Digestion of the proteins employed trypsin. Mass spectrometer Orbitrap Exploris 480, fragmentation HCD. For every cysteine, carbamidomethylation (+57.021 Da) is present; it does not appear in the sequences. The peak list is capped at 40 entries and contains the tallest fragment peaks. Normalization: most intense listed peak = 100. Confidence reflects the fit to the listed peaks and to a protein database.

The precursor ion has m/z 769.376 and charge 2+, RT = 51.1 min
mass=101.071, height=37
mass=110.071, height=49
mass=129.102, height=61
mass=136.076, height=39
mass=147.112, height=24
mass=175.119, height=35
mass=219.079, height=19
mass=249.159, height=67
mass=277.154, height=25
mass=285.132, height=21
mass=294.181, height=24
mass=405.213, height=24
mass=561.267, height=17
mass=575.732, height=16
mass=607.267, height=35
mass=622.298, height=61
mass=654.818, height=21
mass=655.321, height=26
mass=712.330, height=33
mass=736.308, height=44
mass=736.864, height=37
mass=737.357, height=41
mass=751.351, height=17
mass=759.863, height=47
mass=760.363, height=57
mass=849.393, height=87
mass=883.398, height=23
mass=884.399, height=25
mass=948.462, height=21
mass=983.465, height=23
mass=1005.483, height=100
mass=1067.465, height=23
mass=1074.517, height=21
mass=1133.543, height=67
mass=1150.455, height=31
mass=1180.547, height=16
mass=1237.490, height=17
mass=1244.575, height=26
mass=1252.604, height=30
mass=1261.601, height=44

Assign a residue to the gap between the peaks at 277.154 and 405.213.
The match is glutamine (Q): gap 128.059, residue mass 128.059.

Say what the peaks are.
y1 +R (175.119), y5 (607.267), y6 +E (736.308), y7 +L (849.393), y8 +V (948.462), y9 +G (1005.483), y10 +Q (1133.543), y11 +Q (1261.601), b2 +YI (277.154), b3 +Q (405.213), y11-NH3 (1244.575), y11-H2O++ (622.298), a2 (249.159), immonium Q (101.071), immonium Y (136.076)

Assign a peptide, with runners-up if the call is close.
1) YIQQGVLESSEER (confidence 99%)

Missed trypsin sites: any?
None were missed.

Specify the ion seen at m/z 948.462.
Identity of m/z 948.462: y8 - the last 8 residues (VLESSEER), charge 1+.

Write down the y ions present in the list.
y1, y5, y6, y7, y8, y9, y10 and y11.